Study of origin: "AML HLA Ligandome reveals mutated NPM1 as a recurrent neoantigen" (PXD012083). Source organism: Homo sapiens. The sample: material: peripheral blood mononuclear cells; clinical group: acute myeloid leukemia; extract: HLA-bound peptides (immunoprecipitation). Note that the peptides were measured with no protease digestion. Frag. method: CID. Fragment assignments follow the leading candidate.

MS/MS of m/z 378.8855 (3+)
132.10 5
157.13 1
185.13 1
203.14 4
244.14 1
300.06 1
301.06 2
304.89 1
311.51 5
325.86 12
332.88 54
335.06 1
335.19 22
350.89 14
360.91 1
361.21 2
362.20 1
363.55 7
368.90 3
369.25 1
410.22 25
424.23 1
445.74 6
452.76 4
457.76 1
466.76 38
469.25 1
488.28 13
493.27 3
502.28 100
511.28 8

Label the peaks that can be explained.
{"132.10": "y1", "203.14": "y2", "244.14": "b2", "410.22": "b6(2+)", "466.76": "b7(2+)", "502.28": "b8(2+)", "185.13": "y2-H2O", "457.76": "b7-H2O(2+)", "493.27": "b8-H2O(2+)", "469.25": "FHLA internal"}

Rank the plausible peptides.
SRYKFHLAL
How sure: very high, 99%

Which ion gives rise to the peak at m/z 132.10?
m/z 132.10 is identified as y1, representing the last residue (L), charge 1+.

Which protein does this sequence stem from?
GDP-fucose protein O-fucosyltransferase 4 (FUT11, Q495W5), residues 272 to 280.